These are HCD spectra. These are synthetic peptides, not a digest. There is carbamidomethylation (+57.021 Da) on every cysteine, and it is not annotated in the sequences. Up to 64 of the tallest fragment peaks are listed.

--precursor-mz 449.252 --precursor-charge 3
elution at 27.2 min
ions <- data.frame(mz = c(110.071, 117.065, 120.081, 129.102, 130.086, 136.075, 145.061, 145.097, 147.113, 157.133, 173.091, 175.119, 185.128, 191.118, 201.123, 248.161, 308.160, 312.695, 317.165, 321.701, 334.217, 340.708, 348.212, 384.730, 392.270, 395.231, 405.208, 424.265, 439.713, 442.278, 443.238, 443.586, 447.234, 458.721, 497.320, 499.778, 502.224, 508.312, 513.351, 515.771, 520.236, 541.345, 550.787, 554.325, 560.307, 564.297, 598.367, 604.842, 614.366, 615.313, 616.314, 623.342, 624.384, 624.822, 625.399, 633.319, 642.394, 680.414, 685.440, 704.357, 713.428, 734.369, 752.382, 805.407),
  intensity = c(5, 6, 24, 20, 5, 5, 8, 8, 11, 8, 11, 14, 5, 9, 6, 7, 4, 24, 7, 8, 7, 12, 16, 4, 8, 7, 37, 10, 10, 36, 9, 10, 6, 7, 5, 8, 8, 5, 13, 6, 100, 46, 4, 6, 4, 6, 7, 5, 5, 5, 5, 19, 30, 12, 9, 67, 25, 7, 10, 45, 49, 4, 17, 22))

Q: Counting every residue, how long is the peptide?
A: 12 residues in total.

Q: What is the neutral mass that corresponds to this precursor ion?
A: Computed: 1344.734 Da. Method: (m/z − 1.00728) × 3.

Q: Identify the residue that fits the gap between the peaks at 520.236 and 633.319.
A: The observed gap, 113.083, agrees with the residue mass of leucine or isoleucine (L/I), 113.084.

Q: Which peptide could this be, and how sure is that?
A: RLATVTALDTER, probability 99%

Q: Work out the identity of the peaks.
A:
- y4, 520.236
- y5, 633.319
- b7, 713.428
- b5, 541.345
- y6, 704.357
- y3, 405.208
- b4, 442.278
- b6-H2O, 624.384
- b6, 642.394
- b6-H2O 2+, 312.695
- y7, 805.407
- b7-H2O 2+, 348.212
- y1, 175.119
- a5, 513.351
- internal AT, 173.091
- a7, 685.440
- b4-H2O, 424.265
- internal LA-CO, 157.133
- y4-H2O, 502.224
- internal AT-CO, 145.097
- b6 2+, 321.701
- y5 2+, 317.165
- internal TV, 201.123
- internal LA, 185.128
- y5-H2O, 615.313
- y5-H2O 2+, 308.160

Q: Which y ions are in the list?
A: y1, y3, y4, y5, y6 and y7.

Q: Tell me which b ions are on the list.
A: b4, b5, b6 and b7.